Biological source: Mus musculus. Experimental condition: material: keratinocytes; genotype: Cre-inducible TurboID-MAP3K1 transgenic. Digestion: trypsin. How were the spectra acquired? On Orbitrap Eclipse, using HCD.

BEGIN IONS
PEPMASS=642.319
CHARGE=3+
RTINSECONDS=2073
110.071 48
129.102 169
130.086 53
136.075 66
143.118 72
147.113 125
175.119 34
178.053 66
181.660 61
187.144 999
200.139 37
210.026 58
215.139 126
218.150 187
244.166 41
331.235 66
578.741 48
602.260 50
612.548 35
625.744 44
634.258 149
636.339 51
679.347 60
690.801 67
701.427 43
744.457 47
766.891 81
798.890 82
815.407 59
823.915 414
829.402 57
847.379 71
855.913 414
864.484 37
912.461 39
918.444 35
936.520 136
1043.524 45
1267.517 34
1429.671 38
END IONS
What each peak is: 147.113 is y1 +K; 218.150 is y2 +A; 331.235 is y3 +I; 701.427 is y6 +EQL; 864.484 is y7 +Y; 798.890 is y12^2+; 855.913 is y13^2+ +N; 912.461 is y14^2+ +L; 215.139 is b2 +TL; 129.102 is y1-H2O; 130.086 is y1-NH3; 200.139 is y2-H2O; 766.891 is y12-CH4SO^2+; 823.915 is y13-CH4SO^2+; 187.144 is a2; 136.075 is imm(Y)
Sequences that fit:
- TLNDM(ox)RQE(cam)YEQLIAK	low
- TLND(cam)M(ox)RQEYEQLIAK	very low
Same sequence; the site is what is uncertain.
Observed mass: 1923.935 Da